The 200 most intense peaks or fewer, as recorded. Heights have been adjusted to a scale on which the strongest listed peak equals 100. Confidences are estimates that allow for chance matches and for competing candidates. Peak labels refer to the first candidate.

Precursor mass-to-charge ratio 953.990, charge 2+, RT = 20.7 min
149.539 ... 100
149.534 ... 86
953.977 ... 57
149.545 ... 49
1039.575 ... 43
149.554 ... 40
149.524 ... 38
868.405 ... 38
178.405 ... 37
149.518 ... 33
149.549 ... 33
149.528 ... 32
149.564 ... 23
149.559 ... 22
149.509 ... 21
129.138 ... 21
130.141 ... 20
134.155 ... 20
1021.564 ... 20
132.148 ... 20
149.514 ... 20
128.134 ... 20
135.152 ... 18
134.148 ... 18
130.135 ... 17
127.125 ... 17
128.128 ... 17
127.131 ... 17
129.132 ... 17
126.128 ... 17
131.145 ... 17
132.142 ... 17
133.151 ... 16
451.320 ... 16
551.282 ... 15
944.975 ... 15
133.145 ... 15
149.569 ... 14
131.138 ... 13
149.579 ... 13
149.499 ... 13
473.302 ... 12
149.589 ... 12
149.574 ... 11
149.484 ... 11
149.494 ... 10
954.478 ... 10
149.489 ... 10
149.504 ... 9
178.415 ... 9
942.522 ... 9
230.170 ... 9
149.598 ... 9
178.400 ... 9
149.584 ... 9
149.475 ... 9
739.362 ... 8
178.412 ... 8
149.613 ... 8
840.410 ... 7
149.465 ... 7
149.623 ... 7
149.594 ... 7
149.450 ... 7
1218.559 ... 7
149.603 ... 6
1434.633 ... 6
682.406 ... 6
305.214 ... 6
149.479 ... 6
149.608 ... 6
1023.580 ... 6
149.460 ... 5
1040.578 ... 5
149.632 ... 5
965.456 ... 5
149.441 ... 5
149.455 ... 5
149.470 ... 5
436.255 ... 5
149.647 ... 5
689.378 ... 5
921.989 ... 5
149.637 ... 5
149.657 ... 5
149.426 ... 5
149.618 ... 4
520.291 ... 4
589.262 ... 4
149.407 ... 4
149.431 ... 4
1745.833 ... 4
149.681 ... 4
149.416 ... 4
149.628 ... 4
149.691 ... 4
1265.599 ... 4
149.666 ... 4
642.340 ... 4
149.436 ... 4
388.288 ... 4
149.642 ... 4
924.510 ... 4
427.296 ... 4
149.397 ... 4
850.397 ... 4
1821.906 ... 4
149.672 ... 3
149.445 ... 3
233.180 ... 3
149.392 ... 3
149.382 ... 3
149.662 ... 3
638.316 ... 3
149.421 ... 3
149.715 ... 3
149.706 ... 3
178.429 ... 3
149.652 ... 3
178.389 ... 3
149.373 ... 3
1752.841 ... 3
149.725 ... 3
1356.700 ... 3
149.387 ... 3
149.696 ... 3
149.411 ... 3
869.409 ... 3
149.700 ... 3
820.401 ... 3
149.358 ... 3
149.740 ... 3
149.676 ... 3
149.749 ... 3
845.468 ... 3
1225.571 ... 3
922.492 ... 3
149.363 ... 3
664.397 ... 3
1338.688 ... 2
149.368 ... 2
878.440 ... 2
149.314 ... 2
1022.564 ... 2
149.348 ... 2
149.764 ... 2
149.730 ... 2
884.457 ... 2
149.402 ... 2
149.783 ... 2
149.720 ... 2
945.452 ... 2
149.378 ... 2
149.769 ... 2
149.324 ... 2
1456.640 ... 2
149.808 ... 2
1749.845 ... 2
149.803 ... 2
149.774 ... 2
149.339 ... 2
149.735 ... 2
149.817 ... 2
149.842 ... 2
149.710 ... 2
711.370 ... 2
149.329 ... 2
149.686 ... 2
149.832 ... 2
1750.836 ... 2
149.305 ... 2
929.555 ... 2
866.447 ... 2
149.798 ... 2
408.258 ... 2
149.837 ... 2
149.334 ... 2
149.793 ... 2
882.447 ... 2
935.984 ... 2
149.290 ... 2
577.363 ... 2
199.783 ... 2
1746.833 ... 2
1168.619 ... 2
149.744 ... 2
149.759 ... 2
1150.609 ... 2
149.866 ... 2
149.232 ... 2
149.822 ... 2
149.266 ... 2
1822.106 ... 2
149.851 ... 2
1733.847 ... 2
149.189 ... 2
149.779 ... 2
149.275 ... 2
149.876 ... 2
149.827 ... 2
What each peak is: nothing assigned
Shortlist: not identified
Observed mass: 1905.965 Da

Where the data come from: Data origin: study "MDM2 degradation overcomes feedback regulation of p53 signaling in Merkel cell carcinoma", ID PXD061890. In terms of species, the sample is from Homo sapiens. The study tests whether degrading MDM2 (KTX-049, KT-253) activates p53 more potently than inhibiting it (DS-3032) in Merkel cell carcinoma. In this dataset, virus-positive MCC cell lines MKL-1 and WaGa were treated in triplicate with DMSO, KTX-049 or DS-3032 for 1 or 24 h. Their proteomes were profiled by TMT multiplexing, with each run being one fraction of a cell-line plex. Enzyme used for proteolysis: trypsin. Run on Orbitrap Fusion Lumos, fragmented with HCD.